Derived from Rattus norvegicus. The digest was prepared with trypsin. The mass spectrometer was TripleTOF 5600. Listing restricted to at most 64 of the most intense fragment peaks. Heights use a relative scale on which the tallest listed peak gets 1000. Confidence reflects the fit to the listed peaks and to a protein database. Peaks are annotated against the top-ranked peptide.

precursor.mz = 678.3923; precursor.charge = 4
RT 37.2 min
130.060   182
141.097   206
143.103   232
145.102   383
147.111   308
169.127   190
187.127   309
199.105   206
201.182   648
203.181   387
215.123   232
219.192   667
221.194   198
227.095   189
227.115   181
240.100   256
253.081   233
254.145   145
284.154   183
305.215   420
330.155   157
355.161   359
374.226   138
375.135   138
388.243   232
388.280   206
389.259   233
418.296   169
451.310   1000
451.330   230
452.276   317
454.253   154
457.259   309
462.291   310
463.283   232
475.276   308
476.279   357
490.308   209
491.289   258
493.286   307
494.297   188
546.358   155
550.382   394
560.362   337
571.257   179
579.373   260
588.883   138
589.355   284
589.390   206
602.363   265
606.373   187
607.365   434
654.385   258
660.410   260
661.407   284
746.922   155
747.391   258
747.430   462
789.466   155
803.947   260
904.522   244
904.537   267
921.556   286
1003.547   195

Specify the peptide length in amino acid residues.
It has 16 residues.

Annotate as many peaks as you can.
451.310 y1 +K(itraq8); 550.382 y2 +V; 904.537 y5 +PEQ; 491.289 b1 +(itraq8)-W; 462.291 b2(2+) +K(itraq8); 560.362 b4(2+) +PV; 654.385 b6(2+) +GM; 747.430 b8(2+) +AD; 803.947 b9(2+) +L; 661.407 y3-NH3; 789.466 y4-H2O; 494.297 y6-H2O(2+); 355.161 int(PEQ)

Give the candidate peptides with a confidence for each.
(itraq8)-WK(itraq8)PVGMADLVTPEQVK(itraq8)
Conf.: 0.99
Alternative assignments: none